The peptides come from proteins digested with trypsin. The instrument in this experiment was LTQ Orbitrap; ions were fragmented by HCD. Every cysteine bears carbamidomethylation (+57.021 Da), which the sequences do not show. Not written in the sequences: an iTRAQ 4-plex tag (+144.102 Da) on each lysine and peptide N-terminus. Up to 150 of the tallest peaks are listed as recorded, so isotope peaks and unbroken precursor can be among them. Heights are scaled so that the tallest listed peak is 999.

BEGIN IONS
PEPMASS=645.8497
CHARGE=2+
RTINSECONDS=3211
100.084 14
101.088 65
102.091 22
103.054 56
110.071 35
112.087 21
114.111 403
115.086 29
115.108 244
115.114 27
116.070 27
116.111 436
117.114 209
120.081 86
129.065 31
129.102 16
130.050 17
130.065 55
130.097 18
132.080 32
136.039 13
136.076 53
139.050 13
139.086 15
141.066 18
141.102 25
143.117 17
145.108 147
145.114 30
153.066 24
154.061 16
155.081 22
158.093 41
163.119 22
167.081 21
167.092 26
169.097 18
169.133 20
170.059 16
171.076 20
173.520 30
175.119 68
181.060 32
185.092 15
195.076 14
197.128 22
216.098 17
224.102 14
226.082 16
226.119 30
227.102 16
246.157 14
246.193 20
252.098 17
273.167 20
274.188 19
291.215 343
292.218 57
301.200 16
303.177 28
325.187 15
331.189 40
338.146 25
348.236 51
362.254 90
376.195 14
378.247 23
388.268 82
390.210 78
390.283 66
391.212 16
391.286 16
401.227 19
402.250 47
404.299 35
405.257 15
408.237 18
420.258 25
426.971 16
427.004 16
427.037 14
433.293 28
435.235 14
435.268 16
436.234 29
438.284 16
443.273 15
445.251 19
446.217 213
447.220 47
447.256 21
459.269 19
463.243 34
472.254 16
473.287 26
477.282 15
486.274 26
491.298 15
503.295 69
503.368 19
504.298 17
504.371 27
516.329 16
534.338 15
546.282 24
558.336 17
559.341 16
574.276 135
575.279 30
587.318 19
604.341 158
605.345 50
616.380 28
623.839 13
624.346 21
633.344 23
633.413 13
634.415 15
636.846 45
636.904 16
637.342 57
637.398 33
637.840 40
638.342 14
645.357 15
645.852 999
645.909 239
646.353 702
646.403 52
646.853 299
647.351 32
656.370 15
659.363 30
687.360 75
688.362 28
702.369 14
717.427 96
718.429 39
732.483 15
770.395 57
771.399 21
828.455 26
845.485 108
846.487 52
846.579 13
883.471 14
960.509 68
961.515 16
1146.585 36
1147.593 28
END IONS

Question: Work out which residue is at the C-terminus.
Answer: Arginine (R)

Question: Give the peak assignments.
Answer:
175.119: y_1 +R
303.177: y_2 +Q
390.210: y_3 +S
503.295: y_4 +L
604.341: y_5 +T
717.427: y_6 +L
845.485: y_7 +Q
960.509: y_8 +D
331.189: b_1 +W
446.217: b_2 +D
574.276: b_3 +Q
687.360: b_4 +L
158.093: y_1-NH3
587.318: y_5-NH3
828.455: y_7-NH3
770.395: b_5-H2O
546.282: a_3
659.363: a_4
636.846: parent-H2O++
637.342: parent-NH3++
645.852: parent++
112.087: immonium R-NH3
145.108: intact tag
114.111: reporter
115.108: reporter
115.114: reporter
116.111: reporter
117.114: reporter
391.212: y_3 isotope
447.220: b_2 isotope
504.298: y_4 isotope
575.279: b_3 isotope
605.345: y_5 isotope
637.840: parent-NH3++ isotope
638.342: parent-NH3++ 2nd isotope
646.353: parent++ isotope
646.853: parent++ 2nd isotope
647.351: parent++ 3rd isotope
688.362: b_4 isotope
718.429: y_6 isotope
771.399: b_5-H2O isotope
846.487: y_7 isotope
961.515: y_8 isotope

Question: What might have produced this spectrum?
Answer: WDQLTLSQR
Certainty: firm

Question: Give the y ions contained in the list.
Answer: y1, y2, y3, y4, y5, y6, y7 and y8.

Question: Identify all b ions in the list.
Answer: b1, b2, b3 and b4.

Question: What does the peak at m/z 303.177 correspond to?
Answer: m/z 303.177 corresponds to y_2, i.e. the last 2 residues (QR), charge 1+.